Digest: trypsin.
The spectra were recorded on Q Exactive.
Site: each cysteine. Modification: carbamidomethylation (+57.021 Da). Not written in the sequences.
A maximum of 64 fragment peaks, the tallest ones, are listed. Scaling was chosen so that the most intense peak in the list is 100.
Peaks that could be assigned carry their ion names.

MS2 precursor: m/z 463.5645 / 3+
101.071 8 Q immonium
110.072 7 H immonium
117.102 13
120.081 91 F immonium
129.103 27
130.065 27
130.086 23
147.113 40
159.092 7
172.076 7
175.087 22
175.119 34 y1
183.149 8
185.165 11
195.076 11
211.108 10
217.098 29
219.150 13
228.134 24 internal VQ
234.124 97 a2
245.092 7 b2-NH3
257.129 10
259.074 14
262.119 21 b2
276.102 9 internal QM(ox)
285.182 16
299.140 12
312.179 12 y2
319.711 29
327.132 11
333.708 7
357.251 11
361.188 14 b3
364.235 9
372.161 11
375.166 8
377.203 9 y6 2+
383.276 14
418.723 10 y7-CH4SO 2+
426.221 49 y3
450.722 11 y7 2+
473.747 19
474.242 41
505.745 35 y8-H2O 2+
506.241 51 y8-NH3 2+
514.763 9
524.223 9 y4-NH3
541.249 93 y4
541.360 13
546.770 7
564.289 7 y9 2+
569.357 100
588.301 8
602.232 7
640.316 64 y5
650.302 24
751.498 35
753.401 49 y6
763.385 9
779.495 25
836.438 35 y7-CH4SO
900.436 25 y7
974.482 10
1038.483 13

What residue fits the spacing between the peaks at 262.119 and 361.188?
Spacing 99.069 -> valine (V), residue mass 99.068.

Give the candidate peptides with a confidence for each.
NFVQM(ox)LVDNHR
Match probability: 0.99
Alternatives: none close
Another precursor seems to contribute: RLLWPIK, 2+, precursor 463.30. Ions: 147.113 y1, 357.251 y3, 383.276 b3, 569.357 b4, 779.495 b6